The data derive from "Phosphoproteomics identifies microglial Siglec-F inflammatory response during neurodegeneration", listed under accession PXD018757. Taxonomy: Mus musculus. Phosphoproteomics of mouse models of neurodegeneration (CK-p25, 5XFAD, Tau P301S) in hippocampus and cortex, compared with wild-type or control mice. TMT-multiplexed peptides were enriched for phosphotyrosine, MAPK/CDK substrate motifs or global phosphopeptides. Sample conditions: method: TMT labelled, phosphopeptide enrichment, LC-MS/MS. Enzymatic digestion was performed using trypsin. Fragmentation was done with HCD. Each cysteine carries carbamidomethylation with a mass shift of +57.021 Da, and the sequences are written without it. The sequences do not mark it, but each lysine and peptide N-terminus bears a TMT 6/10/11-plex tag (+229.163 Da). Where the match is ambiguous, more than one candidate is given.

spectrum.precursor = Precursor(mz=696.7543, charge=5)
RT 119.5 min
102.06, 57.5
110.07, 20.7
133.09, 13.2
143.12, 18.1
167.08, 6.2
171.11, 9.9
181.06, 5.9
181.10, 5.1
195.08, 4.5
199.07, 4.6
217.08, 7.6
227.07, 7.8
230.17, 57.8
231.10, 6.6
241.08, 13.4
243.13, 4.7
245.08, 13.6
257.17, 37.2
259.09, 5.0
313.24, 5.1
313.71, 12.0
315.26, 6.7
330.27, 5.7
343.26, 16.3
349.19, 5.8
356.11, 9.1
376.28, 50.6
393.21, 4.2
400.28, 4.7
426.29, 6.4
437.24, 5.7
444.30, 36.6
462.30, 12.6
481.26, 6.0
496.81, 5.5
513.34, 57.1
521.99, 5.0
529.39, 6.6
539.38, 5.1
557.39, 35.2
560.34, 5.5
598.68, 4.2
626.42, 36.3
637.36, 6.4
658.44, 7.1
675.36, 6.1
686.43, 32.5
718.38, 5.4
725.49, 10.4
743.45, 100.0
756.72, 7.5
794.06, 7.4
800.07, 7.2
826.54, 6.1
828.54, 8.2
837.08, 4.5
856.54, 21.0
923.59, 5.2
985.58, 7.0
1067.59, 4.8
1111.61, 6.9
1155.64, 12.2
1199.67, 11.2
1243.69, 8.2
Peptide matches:
1. LTLEGLEEDEDDDDDKVS[+79.9663]PTVLHK (0.99)
Modified residues: phosphorylation on S18
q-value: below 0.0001
From protein: Glycerophosphocholine phosphodiesterase GPCPD1 (Gpcpd1, Q8C0L9)
Residues: 161-184
Precursor neutral mass: 3478.735 Da
Order not shown by the fragments: E8-S18
Annotated peaks: [(102.06, "imm(E)"), (110.07, "imm(H)"), (143.12, "internal-GL-CO"), (171.11, "internal-GL"), (217.08, "internal-ED-CO"), (227.07, "internal-ED-H2O"), (230.17, "cleaved tag"), (231.10, "internal-EE-CO"), (241.08, "internal-EE-H2O"), (243.13, "internal-LE"), (245.08, "internal-ED"), (257.17, "y2++"), (259.09, "internal-EE"), (313.71, "y3++"), (315.26, "a1"), (343.26, "b1"), (376.28, "y1"), (426.29, "b2-H2O"), (444.30, "b2"), (462.30, "y6++"), (496.81, "y7-H3PO4++"), (513.34, "y2"), (529.39, "a3"), (539.38, "b3-H2O"), (557.39, "b3"), (626.42, "y3"), (658.44, "a4"), (686.43, "b4"), (725.49, "y4"), (743.45, "b5"), (826.54, "y5"), (828.54, "a6"), (856.54, "b6"), (923.59, "y6"), (985.58, "b7")]